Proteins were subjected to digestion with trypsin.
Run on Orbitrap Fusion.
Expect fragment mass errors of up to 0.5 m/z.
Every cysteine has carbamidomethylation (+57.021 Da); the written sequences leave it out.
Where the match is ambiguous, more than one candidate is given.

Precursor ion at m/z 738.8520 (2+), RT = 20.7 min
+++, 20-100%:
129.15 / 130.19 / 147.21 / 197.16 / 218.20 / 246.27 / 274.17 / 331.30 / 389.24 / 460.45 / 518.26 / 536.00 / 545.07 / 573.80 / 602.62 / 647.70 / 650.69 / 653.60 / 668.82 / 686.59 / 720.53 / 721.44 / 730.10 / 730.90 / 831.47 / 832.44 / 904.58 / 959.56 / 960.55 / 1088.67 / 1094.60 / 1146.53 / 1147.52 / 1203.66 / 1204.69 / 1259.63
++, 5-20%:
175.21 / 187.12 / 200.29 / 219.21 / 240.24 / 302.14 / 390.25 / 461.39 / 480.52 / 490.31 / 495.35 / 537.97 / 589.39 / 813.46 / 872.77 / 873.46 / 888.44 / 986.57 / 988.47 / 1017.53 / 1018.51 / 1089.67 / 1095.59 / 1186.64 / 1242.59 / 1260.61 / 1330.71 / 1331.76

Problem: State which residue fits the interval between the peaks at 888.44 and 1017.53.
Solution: A residue mass of 129.04, that of glutamate (E), matches the observed gap of 129.09.

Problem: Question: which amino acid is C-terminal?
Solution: K, lysine.

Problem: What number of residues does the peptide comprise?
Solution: Residue count: 12.

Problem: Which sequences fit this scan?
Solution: SWDEKNQEEIAK
Confidence: 0.99

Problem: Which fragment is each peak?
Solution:
147.21	y1 +K
218.20	y2 +A
331.30	y3 +I
460.45	y4 +E
589.39	y5 +E
831.47	y7 +NQ
959.56	y8 +K
480.52	y8(2+)
1088.67	y9 +E
545.07	y9(2+)
1203.66	y10 +D
602.62	y10(2+)
274.17	b2 +SW
389.24	b3 +D
518.26	b4 +E
888.44	b7 +KNQ
1017.53	b8 +E
1146.53	b9 +E
573.80	b9(2+)
1259.63	b10 +I
1330.71	b11 +A
129.15	y1-18
200.29	y2-18
813.46	y7-18
536.00	y9-18(2+)
1186.64	y10-17
1242.59	b10-17
246.27	a2
490.31	a4
730.10	precursor-18(2+)
390.25	b3+i
461.39	y4+i
832.44	y7+i
960.55	y8+i
1018.51	b8+i
1089.67	y9+i
1147.52	b9+i
1204.69	y10+i
1260.61	b10+i
1331.76	b11+i

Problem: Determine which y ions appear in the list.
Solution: y1, y2, y3, y4, y5, y7, y8, y9 and y10.

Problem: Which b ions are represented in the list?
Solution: b2, b3, b4, b7, b8, b9, b10 and b11.

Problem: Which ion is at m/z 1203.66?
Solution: m/z 1203.66: y10, the last 10 residues (DEKNQEEIAK), charge 1+.

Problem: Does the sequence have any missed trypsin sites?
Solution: The missed-cleavage count is 1, with no cut after K5.